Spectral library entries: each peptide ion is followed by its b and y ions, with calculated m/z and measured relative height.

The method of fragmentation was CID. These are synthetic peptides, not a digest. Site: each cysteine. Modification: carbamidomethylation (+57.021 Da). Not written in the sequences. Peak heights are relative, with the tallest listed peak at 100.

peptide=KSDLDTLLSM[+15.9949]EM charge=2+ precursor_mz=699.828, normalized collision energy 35
<peaks>
216.1343   1 = b2
279.1009   4 = y2
331.1612   1 = b3
387.2056   1 = b7^2
426.1363   10 = y3
444.2453   6 = b4
487.2637   1 = b9^2
513.1683   52 = y4
559.2722   12 = b5
560.7814   5 = b10^2
625.3027   48 = b11^2
626.2524   35 = y5
660.3199   12 = b6
739.3365   10 = y6
773.4039   44 = b7
840.3842   10 = y7
886.4880   100 = b8
955.4111   9 = y8
973.5201   17 = b9
1068.4951   1 = y9
1120.5554   20 = b10
1183.5221   1 = y10
1249.5980   6 = b11
1270.5541   1 = y11
</peaks>

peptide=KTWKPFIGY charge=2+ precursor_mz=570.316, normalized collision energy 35
<peaks>
182.0812   7 = y1
230.1499   6 = b2
239.1026   13 = y2
321.1921   1 = b5^2
352.1867   8 = y3
394.7263   1 = b6^2
416.2292   12 = b3
451.2683   26 = b7^2
455.7447   2 = y7^2
479.7791   15 = b8^2
499.2551   1 = y4
506.2686   4 = y8^2
544.3242   40 = b4
596.3079   49 = y5
641.3770   1 = b5
724.4028   18 = y6
788.4454   11 = b6
901.5294   22 = b7
910.4822   49 = y7
958.5509   6 = b8
1011.5298   100 = y8
</peaks>

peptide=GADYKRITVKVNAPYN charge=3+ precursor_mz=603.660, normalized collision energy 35
<peaks>
244.0928   5 = b3
268.1292   1 = b5^2
296.1241   3 = y2
346.1797   1 = b6^2
393.1768   12 = y3
402.7218   2 = b7^2
403.2138   1 = y7^2
407.1561   2 = b4
453.2456   5 = b8^2
464.2140   4 = y4
502.7798   6 = b9^2
503.2718   4 = y9^2
535.2511   1 = b5
559.8138   69 = y10^2
566.8273   7 = b10^2
578.2569   6 = y5
616.3615   6 = b11^2
637.8644   2 = y11^2
673.3830   22 = b12^2
677.3253   3 = y6
691.3522   6 = b6
701.9119   7 = y12^2
708.9016   64 = b13^2
757.4279   16 = b14^2
783.4435   14 = y13^2
804.4363   6 = b7
805.4203   3 = y7
838.9596   100 = b15^2
840.9570   12 = y14^2
876.4756   1 = y15^2
904.4887   1 = y8
905.4839   3 = b8
1004.5524   4 = b9
1005.5364   3 = y9
1118.6205   1 = y10
1132.6473   1 = b10
1231.7157   1 = b11
</peaks>

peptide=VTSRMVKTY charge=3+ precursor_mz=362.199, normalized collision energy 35
<peaks>
182.0812   1 = y1
201.1234   12 = b2
206.1155   1 = y3^2
222.6319   1 = b4^2
283.1288   1 = y2
288.1521   1 = b5^2
288.1554   1 = b3
321.1700   1 = y5^2
337.6863   1 = b6^2
399.2206   1 = y6^2
401.7338   1 = b7^2
411.2238   1 = y3
442.7366   53 = y7^2
452.2577   2 = b8^2
493.2604   100 = y8^2
510.2922   1 = y4
575.2970   1 = b5
641.3327   1 = y5
674.3654   1 = b6
</peaks>

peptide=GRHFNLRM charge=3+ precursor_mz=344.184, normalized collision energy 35
<peaks>
150.0583   11 = y1
176.0980   21 = b3^2
214.1299   25 = b2
249.6322   18 = b4^2
267.1469   4 = y4^2
306.6537   71 = b5^2
340.6811   1 = y5^2
351.1888   98 = b3
363.1957   3 = b6^2
409.2105   12 = y6^2
419.2435   100 = y3
441.2463   17 = b7^2
487.2611   1 = y7^2
498.2572   7 = b4
533.2864   86 = y4
612.3001   3 = b5
680.3549   14 = y5
725.3842   1 = b6
</peaks>

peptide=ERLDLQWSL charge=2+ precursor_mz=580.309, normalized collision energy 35
<peaks>
219.1339   28 = y2
286.1510   4 = b2
314.1767   1 = b5^2
378.2060   2 = b6^2
399.2350   2 = b3
405.2133   37 = y3
471.2456   22 = b7^2
514.7616   100 = b8^2
515.7877   31 = y8^2
533.2719   13 = y4
627.3461   19 = b5
646.3559   3 = y5
755.4046   64 = b6
761.3828   1 = y6
874.4669   5 = y7
941.4839   56 = b7
1028.5160   9 = b8
1030.5680   1 = y8
</peaks>

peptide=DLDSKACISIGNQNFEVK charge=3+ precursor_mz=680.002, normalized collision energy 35
<peaks>
229.1183   10 = b2
246.1812   18 = y2
280.1397   2 = b5^2
315.6583   2 = b6^2
344.1452   8 = b3
375.2238   16 = y3
395.6736   4 = b7^2
431.1772   10 = b4
439.7220   27 = y7^2
452.2157   11 = b8^2
468.2327   38 = y8^2
495.7317   19 = b9^2
522.2922   29 = y4
524.7747   45 = y9^2
552.2737   21 = b10^2
559.2722   38 = b5
568.2908   38 = y10^2
580.7844   37 = b11^2
630.3093   16 = b6
636.3351   48 = y5
637.8059   32 = b12^2
701.8352   30 = b13^2
740.3666   8 = y13^2
758.8566   30 = b14^2
764.3937   12 = y6
790.3400   12 = b7
804.4141   7 = y14^2
832.3909   26 = b15^2
847.9302   23 = y15^2
878.4366   56 = y7
896.9122   69 = b16^2
903.4241   29 = b8
905.4436   90 = y16^2
935.4581   100 = y8
946.4464   89 = b17^2
990.4561   26 = b9
1048.5422   14 = y9
1103.5402   14 = b10
1135.5742   10 = y10
1160.5616   9 = b11
1248.6583   1 = y11
1274.6045   1 = b12
1479.7261   1 = y13
</peaks>

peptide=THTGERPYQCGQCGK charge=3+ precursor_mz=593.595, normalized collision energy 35
<peaks>
199.0951   1 = b4^2
204.1343   1 = y2
239.1139   17 = b2
263.6164   1 = b5^2
275.1261   1 = y5^2
340.1616   2 = b3
341.6670   1 = b6^2
355.1414   1 = y6^2
364.1649   2 = y3
397.1830   1 = b4
419.1707   1 = y7^2
500.7024   1 = y8^2
526.2256   1 = b5
535.7543   2 = b9^2
549.2288   3 = y9^2
549.2449   3 = y5
615.7697   1 = b10^2
627.2794   2 = y10^2
644.2804   1 = b11^2
682.3267   1 = b6
691.8006   2 = y11^2
708.3097   1 = b12^2
709.2756   2 = y6
720.3113   57 = y12^2
770.8352   100 = y13^2
779.3795   2 = b7
788.3250   1 = b13^2
816.8358   3 = b14^2
837.3342   1 = y7
839.3647   1 = y14^2
942.4428   1 = b8
1000.3975   1 = y8
1070.5013   1 = b9
1097.4503   1 = y9
1230.5320   1 = b10
1253.5514   1 = y10
1287.5535   1 = b11
1415.6121   1 = b12
1439.6155   1 = y12
</peaks>

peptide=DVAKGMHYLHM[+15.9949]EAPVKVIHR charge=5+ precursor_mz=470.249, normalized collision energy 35
<peaks>
142.4255   2 = y3^3
156.5926   1 = y2^2
175.1190   11 = y1
175.4483   11 = y4^3
207.6210   1 = b4^2
213.1346   7 = y3^2
215.1026   16 = b2
218.1466   1 = y5^3
236.1317   1 = b5^2
247.1234   1 = b7^3
251.1694   2 = y6^3
286.1397   1 = b3
301.4778   1 = b8^3
301.6520   1 = b6^2
312.1779   26 = y2
339.1725   2 = b9^3
376.2505   4 = y6^2
384.8588   11 = b10^3
414.2347   3 = b4
425.2619   100 = y3
451.7131   7 = b8^2
460.2954   12 = y8^2
471.2562   2 = b5
476.8848   33 = b12^3
508.2551   9 = b9^2
524.3303   45 = y4
524.8167   45 = y9^2
532.9148   9 = b14^3
565.9376   3 = b15^3
576.7845   24 = b10^2
598.3344   24 = y10^2
602.2966   6 = b6
608.6359   7 = b16^3
626.3273   4 = y15^3
650.3022   2 = b11^2
652.4253   11 = y5
666.8639   5 = y11^2
679.3534   1 = b18^3
688.0328   3 = y17^3
711.7118   2 = y18^3
714.8235   7 = b12^2
723.4059   3 = y12^2
725.0397   1 = b19^3
739.3556   4 = b7
744.7346   1 = y19^3
750.3421   29 = b13^2
751.4937   13 = y6
798.8685   3 = b14^2
804.9376   1 = y13^2
848.4027   43 = b15^2
848.5465   43 = y7
873.4670   1 = y14^2
902.4189   1 = b8
912.4502   1 = b16^2
919.5836   1 = y8
967.4980   1 = y16^2
1015.5030   3 = b9
1018.5264   1 = b18^2
1031.5455   1 = y17^2
1048.6262   1 = y9
1152.5619   1 = b10
1195.6616   1 = y10
1332.7205   1 = y11
1428.6399   1 = b12
1499.6770   1 = b13
</peaks>